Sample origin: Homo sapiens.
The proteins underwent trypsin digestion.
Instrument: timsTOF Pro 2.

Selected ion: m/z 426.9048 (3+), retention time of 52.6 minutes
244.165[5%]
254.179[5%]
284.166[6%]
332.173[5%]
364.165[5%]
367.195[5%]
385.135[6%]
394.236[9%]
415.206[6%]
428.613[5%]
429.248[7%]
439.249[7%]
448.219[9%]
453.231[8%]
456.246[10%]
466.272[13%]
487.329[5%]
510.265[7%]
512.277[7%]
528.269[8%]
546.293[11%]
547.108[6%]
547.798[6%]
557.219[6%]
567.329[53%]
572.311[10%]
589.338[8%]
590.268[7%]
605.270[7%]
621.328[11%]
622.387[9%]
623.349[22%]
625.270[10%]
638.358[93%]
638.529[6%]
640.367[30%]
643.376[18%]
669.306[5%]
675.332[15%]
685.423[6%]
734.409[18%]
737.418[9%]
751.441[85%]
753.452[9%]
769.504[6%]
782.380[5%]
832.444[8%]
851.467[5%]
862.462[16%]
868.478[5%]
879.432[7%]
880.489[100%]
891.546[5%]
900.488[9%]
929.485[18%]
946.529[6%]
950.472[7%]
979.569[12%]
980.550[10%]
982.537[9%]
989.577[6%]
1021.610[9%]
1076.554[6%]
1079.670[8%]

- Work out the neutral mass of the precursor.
  The neutral mass is 1277.693 Da, from (m/z − 1.00728) × 3.

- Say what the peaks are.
  y3 +YRK 466.27, y4 +T 567.33, y4^2 284.17, y5 +A 638.36, y6 +I 751.44, y7 +E 880.49, y8 +V 979.57, y9^2 +D 547.80, b5 528.27, y5-17 621.33, y6-17 734.41, y7-18 862.46, y9-18 1076.55, b5-18 510.27, b6-18 623.35

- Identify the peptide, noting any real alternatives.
  1. ALDVEIATYRK (confidence 0.99)

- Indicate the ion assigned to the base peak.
  Identity of m/z 880.489: y7 - the last 7 residues (EIATYRK), charge 1+.

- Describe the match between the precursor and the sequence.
  Expected m/z 426.9066; deviation -4.2 ppm.